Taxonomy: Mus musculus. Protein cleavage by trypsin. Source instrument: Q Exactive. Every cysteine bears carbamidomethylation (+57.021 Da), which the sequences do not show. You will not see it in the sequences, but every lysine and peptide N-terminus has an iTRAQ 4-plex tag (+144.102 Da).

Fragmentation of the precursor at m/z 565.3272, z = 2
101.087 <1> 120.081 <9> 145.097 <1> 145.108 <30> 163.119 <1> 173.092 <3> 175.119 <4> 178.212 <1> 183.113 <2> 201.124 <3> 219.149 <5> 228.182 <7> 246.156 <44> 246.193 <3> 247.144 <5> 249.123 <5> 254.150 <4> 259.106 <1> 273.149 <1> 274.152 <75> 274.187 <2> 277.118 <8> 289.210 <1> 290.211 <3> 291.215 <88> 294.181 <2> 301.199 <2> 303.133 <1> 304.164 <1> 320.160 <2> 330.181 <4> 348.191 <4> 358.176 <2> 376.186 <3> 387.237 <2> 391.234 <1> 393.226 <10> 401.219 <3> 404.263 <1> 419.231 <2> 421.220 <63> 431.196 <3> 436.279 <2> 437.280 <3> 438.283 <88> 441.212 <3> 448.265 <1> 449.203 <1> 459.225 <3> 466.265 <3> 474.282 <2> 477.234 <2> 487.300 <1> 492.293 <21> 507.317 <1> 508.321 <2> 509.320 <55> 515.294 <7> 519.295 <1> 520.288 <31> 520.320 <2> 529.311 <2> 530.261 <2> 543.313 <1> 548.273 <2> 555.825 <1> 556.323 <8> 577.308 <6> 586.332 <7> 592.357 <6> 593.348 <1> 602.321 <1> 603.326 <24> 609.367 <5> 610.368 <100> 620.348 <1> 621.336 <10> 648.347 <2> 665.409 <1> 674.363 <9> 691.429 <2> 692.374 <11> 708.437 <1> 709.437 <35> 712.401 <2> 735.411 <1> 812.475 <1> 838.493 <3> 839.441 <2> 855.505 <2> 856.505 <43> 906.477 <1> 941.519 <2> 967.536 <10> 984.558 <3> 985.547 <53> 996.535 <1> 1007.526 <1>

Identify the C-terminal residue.
K, lysine.

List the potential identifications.
EFVTAFK, 99%

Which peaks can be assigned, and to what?
120.081 [F immonium]; 145.097 [int(TA-28)]; 145.108 [tag ion]; 173.092 [int(TA)]; 183.113 [int(VT-18)]; 201.124 [int(VT)]; 219.149 [int(FV-28)]; 246.156 [a1]; 247.144 [int(FV)]; 274.152 [b1]; 274.187 [y1-17]; 291.215 [y1]; 320.160 [int(TAF)]; 330.181 [int(FVT-18)]; 348.191 [int(FVT)]; 393.226 [a2]; 419.231 [int(FVTA)]; 421.220 [b2]; 438.283 [y2]; 492.293 [a3]; 509.320 [y3]; 520.288 [b3]; 556.323 [precursor-18^2]; 592.357 [y4-18]; 603.326 [b4-18]; 610.368 [y4]; 621.336 [b4]; 674.363 [b5-18]; 691.429 [y5-18]; 692.374 [b5]; 709.437 [y5]; 838.493 [y6-18]; 839.441 [b6]; 856.505 [y6]

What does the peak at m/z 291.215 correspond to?
For m/z 291.215, the assignment is y1: the last residue (K), charge 1+.

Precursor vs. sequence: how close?
The computed m/z is 565.3284; the error is therefore -2.2 ppm.

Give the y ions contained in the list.
y1, y2, y3, y4, y5 and y6.